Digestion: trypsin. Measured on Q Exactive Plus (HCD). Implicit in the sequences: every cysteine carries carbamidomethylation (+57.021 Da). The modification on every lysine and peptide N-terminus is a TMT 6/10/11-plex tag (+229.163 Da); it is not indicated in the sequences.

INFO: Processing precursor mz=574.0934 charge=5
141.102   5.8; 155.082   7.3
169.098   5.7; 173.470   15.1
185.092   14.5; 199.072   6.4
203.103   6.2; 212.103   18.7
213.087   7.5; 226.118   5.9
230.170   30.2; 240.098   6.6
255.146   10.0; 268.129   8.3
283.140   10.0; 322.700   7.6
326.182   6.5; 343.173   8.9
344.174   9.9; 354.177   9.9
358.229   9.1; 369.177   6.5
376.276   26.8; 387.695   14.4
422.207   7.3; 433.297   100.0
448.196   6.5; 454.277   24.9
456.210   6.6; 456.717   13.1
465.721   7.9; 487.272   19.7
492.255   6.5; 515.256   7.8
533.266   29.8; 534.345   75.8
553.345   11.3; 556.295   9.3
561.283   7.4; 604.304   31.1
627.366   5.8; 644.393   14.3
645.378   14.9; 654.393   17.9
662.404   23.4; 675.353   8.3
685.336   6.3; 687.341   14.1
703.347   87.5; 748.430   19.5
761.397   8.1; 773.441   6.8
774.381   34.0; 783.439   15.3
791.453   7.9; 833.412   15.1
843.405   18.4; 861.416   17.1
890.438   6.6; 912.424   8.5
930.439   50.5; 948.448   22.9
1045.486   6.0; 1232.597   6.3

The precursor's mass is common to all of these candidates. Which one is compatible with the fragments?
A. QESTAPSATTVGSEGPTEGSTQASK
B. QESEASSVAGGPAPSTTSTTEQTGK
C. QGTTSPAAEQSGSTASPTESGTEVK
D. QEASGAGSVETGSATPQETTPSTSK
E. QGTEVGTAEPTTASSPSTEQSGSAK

Option B, QESEASSVAGGPAPSTTSTTEQTGK. How many b and y ions match? 6 for A, 12 for B, 2 for C, 4 for D and 3 for E.

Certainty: 99%
Fragment matches:
  433.297 y2
  703.347 b4
  534.345 y3
  930.439 b7-H2O
  774.381 b5
  230.170 cleaved tag
  376.276 y1
  662.404 y4
  948.448 b7
  487.272 b2
  212.103 GGP internal
  843.405 b6-H2O
  861.416 b6
  645.378 y4-NH3
  185.092 PS internal
  644.393 y4-H2O
  283.140 AGGP internal
  556.295 b3-H2O
  358.229 b1
  675.353 a4
  791.453 y5
  322.700 y4-H2O^2
  155.082 GP internal
  773.441 y5-H2O
  1232.597 b11
  685.336 b4-H2O
  203.103 TT internal
  226.118 GPA internal
  141.102 PA-CO internal
  169.098 PA internal